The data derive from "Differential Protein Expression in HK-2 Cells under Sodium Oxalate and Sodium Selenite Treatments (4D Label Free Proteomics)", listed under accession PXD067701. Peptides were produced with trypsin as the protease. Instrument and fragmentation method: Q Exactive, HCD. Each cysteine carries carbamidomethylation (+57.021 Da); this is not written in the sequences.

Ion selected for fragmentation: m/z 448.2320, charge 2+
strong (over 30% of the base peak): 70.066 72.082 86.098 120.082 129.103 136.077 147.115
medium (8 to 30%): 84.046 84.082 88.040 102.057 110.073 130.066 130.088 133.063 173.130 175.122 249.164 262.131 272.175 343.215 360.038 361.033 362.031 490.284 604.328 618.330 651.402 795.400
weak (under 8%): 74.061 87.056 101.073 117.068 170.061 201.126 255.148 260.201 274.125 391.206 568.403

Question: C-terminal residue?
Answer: Arginine (R)

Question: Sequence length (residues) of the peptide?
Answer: 8 residues in total.

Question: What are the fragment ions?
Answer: y1 175.122, y2 272.175, y3 343.215, y4 490.284, y5 604.328, y2-17 255.148, b3-18 274.125, a2 117.068, immonium P 70.066, immonium N 87.056, immonium F 120.082

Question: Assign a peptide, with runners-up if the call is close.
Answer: GSFNFAPR, 99%

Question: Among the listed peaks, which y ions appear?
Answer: y1, y2, y3, y4 and y5.

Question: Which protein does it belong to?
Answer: Supervillin (SVIL, O95425), residues 1995 to 2002.

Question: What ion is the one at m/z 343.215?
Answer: For m/z 343.215, the assignment is y3: the last 3 residues (APR), charge 1+.

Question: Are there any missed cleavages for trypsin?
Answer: Count: 0.